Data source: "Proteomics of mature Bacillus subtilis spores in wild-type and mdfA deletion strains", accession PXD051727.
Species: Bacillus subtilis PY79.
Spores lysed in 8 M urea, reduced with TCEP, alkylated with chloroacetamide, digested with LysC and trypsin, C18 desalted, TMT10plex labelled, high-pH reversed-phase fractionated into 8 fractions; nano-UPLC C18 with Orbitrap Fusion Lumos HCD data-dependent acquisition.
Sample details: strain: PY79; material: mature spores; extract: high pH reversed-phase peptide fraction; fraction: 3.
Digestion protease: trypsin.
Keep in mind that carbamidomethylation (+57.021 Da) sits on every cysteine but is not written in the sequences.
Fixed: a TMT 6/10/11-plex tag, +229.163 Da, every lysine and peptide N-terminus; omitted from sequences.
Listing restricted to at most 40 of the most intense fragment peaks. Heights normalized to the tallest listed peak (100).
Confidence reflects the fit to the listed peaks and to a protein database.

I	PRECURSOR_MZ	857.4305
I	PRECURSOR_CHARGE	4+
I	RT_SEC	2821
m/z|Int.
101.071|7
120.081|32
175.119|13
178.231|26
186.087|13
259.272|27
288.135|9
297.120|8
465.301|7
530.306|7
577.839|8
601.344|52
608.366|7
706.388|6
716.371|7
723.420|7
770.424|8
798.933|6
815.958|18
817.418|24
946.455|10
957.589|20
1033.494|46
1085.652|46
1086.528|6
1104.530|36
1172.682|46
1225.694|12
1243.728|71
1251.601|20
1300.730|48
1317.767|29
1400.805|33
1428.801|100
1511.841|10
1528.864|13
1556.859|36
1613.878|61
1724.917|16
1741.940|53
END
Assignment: KQNQQSAGQQGQFGTEFASETDAQQVR
Confidence: 0.99
Modifications: only the fixed ones
Molecular formula: C138[13C]8H230N42[15N]2O51
Precursor error: -1.1 ppm
Share of listed intensity explained: 84%
Bonds covered: 18 of 26
Residues the ladder does not order: K1-Q4, F13-E16, Q24-V26
Marked peaks: b9 = 1428.801, b7 = 1243.728, b11 = 1613.878, b12 = 1741.940, y5 = 601.344, b8 = 1300.730, y9 = 1033.494, b6 = 1172.682, b5 = 1085.652, b10 = 1556.859, y10 = 1104.530, a9 = 1400.805, Imm-F = 120.081, y7 = 817.418, y11 = 1251.601, b4 = 957.589, b12-17 = 1724.917, a10 = 1528.864, y1 = 175.119, int GQ = 186.087, y8 = 946.455, b10-17^2+ = 770.424, b6-18^2+ = 577.839, Imm-Q = 101.071, y4 = 530.306, y6 = 716.371, b9-17^2+ = 706.388, b11-17^2+ = 798.933, y10-18 = 1086.528